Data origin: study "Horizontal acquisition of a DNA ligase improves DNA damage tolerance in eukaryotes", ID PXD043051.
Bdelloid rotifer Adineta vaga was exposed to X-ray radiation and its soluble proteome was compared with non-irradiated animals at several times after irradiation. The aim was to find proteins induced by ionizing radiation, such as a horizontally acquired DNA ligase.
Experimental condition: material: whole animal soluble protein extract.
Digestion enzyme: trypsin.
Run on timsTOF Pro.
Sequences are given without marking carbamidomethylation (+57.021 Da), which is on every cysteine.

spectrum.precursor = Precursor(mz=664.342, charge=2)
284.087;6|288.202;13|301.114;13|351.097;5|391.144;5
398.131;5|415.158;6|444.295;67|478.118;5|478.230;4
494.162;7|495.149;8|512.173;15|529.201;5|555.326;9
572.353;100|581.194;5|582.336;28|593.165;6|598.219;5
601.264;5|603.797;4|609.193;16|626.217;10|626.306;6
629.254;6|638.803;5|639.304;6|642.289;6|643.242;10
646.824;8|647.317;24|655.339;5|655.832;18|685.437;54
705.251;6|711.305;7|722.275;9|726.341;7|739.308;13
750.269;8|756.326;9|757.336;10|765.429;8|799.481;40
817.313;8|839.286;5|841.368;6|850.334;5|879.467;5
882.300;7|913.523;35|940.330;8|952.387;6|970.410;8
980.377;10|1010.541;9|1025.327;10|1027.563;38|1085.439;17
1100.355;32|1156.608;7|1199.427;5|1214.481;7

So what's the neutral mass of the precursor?
A neutral mass of 1326.669 Da follows from (m/z − 1.00728) × 2.

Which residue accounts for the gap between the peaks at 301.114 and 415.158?
Observed difference: 114.044. Matching residue: asparagine (N). Residue mass: 114.043.

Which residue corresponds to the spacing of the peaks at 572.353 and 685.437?
The gap is 113.084, which matches leucine or isoleucine (L/I), residue mass 113.084.

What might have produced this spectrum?
1. NGENNNIQGVIR (almost certain)

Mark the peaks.
ion	m/z
y2+	288.202
y4+	444.295
y5+	572.353
y6+	685.437
y7+	799.481
y8+	913.523
y9+	1027.563
y10+	1156.608
b3+	301.114
b4+	415.158
b5+	529.201
b6+	643.242
b7+	756.326
y5-NH3+	555.326
y9-NH3+	1010.541
b3-NH3+	284.087
b4-NH3+	398.131
b5-NH3+	512.173
b6-NH3+	626.217
b7-NH3+	739.308
prec-H2O++	655.339
prec-NH3++	655.832

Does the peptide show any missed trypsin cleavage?
None were missed.

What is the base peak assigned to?
The ion y5+ gives the peak at m/z 572.353; it corresponds to the last 5 residues (QGVIR), charge 1+.

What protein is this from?
Superoxide dismutase copper/zinc binding domain-containing protein (XAT740_LOCUS48107, A0A816B5F0, Adineta ricciae), residues 18 to 29; the same sequence is also encoded elsewhere (other genes: 8).

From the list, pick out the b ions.
b3, b4, b5, b6 and b7.